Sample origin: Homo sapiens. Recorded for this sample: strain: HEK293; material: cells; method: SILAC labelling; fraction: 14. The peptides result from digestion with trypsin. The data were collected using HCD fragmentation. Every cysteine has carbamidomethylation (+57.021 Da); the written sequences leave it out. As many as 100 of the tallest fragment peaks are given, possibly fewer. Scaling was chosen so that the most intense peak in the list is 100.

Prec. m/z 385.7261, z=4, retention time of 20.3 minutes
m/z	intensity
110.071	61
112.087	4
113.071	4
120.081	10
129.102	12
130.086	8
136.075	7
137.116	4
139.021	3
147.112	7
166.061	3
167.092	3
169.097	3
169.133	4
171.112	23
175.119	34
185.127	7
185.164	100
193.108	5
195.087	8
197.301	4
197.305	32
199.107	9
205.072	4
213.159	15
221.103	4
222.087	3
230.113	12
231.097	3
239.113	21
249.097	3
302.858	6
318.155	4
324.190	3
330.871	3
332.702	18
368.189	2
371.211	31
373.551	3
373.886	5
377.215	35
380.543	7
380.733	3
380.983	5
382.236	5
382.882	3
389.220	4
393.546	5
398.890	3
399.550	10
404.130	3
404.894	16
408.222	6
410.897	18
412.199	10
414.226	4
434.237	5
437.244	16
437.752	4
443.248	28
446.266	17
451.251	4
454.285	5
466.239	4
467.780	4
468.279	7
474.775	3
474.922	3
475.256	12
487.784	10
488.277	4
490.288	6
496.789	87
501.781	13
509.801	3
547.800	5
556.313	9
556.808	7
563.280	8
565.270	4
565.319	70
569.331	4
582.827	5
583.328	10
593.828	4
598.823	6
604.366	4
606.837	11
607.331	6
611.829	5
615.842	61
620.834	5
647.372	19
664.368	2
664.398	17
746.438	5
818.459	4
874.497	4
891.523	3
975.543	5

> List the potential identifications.
LVPTHTQVPVHRR
P(correct): 99%

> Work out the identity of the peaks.
185.164 -> a2; 496.789 -> y8^2+; 565.319 -> y9^2+; 615.842 -> y10^2+; 110.071 -> immonium H; 377.215 -> y9^3+; 175.119 -> y1; 443.248 -> y11^3+; 171.112 -> internal PT-28; 239.113 -> internal TH; 647.372 -> y5-17; 332.702 -> y5^2+; 410.897 -> y10^3+; 664.398 -> y5; 446.266 -> y7^2+; 213.159 -> b2; 230.113 -> internal TQ; 606.837 -> y10-18^2+; 487.784 -> y8-18^2+; 556.313 -> y9-18^2+; 199.107 -> internal PT; 556.808 -> y9-17^2+; 468.279 -> y3; 607.331 -> y10-17^2+; 490.288 -> internal PVHR; 382.236 -> y6^2+; 746.438 -> y6-17; 975.543 -> y8-17; 437.752 -> y7-17^2+; 488.277 -> y8-17^2+; 221.103 -> internal TH-18; 466.239 -> internal HTQV; 112.087 -> immonium R-17; 451.251 -> y3-17; 565.270 -> internal PTHTQ; 874.497 -> y7-17; 891.523 -> y7; 324.190 -> y5-17^2+; 664.368 -> y11^2+

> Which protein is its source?
Sorting nexin-18 (SNX18, Q96RF0), residues 300 to 312.

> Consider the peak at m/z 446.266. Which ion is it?
m/z: 446.266 | Ion: y7^2+ | Description: the last 7 residues (QVPVHRR), charge 2+

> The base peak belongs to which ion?
m/z 185.164 represents a2, namely the first 2 residues (LV), charge 1+, minus CO.

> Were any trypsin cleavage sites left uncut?
Cleavage was missed after R12, for a total of 1.